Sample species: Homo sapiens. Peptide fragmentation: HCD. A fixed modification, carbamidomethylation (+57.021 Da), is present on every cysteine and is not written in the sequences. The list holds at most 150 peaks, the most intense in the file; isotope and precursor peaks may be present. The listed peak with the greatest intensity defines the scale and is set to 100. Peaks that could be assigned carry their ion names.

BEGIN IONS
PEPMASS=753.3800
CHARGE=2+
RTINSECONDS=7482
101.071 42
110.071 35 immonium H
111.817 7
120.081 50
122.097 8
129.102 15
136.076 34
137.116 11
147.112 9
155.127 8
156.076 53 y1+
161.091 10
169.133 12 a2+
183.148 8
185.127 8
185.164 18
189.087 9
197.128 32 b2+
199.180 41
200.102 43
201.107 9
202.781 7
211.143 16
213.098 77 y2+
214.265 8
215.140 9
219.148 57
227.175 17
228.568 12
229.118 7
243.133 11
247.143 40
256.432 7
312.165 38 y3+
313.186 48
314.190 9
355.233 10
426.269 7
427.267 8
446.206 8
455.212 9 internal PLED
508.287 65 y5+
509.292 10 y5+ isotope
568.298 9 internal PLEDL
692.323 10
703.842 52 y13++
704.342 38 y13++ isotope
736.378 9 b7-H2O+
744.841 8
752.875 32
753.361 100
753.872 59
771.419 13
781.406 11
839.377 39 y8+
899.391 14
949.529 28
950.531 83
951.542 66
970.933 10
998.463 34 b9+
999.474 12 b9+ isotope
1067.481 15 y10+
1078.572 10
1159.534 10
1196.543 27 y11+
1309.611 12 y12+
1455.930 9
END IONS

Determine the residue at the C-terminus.
H = histidine.

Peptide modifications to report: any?
The answer is no.

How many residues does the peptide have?
Length: 14 residues.

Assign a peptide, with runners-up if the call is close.
VPLEDLSEDPVVGH, secure